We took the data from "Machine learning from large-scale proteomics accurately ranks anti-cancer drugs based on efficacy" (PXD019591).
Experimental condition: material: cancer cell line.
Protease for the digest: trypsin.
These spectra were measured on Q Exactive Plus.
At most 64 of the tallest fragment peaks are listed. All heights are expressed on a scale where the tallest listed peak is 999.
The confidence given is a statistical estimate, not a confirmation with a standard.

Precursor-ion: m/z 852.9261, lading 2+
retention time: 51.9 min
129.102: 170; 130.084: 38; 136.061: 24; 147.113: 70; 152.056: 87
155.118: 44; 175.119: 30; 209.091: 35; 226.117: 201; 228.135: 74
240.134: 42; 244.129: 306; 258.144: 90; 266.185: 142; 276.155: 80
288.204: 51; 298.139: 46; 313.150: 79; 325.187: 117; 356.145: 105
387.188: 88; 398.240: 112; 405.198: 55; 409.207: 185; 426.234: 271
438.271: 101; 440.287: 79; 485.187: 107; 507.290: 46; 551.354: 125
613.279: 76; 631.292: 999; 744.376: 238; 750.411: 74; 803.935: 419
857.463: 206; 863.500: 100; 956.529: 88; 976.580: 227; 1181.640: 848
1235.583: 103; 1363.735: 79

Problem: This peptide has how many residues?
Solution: Residue count: 14.

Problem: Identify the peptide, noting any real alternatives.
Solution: KDS(+79.97)IPQVLLPEEEK (0.99)

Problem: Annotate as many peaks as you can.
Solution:
* 631.292 = y5
* 1181.640 = y10
* 803.935 = precursor-H3PO4 2+
* 244.129 = b2
* 426.234 = b4-H3PO4
* 744.376 = y6
* 976.580 = b9-H3PO4
* 857.463 = y7
* 226.117 = b2-H2O
* 129.102 = y1-H2O
* 551.354 = int PQVLL
* 325.187 = int PQV
* 485.187 = int PEEE
* 356.145 = int PEE
* 438.271 = int IPQV
* 863.500 = b8-H3PO4
* 258.144 = y2-H2O
* 956.529 = y8
* 387.188 = y3-H2O
* 276.155 = y2
* 313.150 = b3-H3PO4
* 1363.735 = y12-H3PO4
* 613.279 = y5-H2O
* 750.411 = b7-H3PO4
* 228.135 = int QV
* 147.113 = y1
* 405.198 = y3
* 130.084 = y1-NH3

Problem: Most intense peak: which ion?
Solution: At m/z 631.292: y5, corresponding to the last 5 residues (PEEEK), charge 1+.